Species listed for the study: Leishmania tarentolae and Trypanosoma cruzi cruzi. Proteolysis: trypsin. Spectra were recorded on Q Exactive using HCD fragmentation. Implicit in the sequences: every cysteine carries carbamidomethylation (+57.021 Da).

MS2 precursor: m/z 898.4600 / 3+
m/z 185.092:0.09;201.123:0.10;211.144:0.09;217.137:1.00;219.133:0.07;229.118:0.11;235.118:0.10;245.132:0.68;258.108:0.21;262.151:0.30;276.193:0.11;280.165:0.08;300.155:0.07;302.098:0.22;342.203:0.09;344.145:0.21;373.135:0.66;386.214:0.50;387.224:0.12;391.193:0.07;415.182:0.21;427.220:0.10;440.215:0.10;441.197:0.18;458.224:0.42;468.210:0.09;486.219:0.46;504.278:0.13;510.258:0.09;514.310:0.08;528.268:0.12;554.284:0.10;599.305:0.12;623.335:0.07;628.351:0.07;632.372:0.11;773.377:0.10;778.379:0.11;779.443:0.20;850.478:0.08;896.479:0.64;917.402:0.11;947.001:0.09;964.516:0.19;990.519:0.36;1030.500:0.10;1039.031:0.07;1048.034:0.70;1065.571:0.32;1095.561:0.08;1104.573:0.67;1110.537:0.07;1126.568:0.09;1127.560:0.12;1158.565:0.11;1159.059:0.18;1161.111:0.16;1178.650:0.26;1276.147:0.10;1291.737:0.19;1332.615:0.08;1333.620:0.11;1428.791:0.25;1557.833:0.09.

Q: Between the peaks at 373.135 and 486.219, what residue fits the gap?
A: The interval measures 113.084 and matches leucine or isoleucine (L/I), residue mass 113.084.

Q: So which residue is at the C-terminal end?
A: The residue is arginine (R).

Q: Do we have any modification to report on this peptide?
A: No modifications to list.

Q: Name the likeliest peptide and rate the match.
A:
1) AADDLLDSTPHEHLLTNAFKLESR (99%)

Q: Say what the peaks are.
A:
201.123 → int. DL-CO
229.118 → int. DL
235.118 → int. PH
258.108 → b3+
262.151 → y2+
302.098 → int. ADD
342.203 → int. DLL
344.145 → int. DDL
373.135 → b4+
391.193 → y3+
415.182 → int. ADDL
458.224 → a5+
468.210 → b5-H2O+
486.219 → b5+
504.278 → y4+
599.305 → b6+
632.372 → y5+
779.443 → y6+
850.478 → y7+
896.479 → y15++
947.001 → y16++
964.516 → y8+
990.519 → y17++
1039.031 → y18-H2O++
1048.034 → y18++
1065.571 → y9+
1104.573 → y19++
1161.111 → y20++
1178.650 → y10+
1276.147 → y22++
1291.737 → y11+
1428.791 → y12+
1557.833 → y13+

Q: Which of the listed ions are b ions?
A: b3, b4, b5 and b6.

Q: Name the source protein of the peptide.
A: Uncharacterized protein (LtaPh_1612200, A0A640KCQ4, Leishmania tarentolae), residues 423 to 446.

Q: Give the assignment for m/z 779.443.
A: That peak, m/z 779.443, is y6+: the last 6 residues (FKLESR), charge 1+.